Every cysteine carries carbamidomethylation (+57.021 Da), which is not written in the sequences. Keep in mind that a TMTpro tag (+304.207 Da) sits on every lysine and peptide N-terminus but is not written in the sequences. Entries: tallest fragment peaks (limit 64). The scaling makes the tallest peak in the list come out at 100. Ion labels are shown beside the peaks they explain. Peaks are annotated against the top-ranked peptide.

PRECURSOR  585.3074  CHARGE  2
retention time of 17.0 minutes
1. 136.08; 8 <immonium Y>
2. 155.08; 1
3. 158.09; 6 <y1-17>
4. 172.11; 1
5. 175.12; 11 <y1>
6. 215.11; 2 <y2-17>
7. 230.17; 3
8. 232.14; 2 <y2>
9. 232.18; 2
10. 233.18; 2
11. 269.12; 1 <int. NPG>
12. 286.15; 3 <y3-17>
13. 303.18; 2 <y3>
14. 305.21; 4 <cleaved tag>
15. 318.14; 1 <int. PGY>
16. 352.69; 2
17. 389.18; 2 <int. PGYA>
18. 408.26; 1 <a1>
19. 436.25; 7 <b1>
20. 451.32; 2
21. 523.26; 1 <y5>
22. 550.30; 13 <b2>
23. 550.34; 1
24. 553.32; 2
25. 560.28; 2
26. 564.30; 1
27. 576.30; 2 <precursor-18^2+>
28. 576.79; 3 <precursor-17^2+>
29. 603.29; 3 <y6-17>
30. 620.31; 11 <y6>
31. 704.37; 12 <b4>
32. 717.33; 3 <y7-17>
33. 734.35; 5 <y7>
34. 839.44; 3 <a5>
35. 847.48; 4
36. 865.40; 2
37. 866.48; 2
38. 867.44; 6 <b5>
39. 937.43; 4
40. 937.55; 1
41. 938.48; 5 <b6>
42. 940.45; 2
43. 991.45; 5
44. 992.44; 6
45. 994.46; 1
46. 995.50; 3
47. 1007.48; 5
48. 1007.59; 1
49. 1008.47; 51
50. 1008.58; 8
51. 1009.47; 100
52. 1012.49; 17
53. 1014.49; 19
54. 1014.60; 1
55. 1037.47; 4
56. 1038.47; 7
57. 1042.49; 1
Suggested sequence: MNPGYAGR (secure)
Mods: only the fixed ones; Calculated mass: 1168.5984 Da; Mass error: +1.6 ppm; Intensity explained: 31%; Bond coverage: 7 of 7; Measured neutral mass: 1168.600 Da; Residues whose order the peaks leave open: none

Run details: Organism: Mus musculus. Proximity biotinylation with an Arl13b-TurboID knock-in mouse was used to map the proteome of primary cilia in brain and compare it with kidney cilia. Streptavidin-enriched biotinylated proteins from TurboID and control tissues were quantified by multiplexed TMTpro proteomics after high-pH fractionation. The proteins were cleaved with trypsin. Tandem mass spectra were obtained by HCD.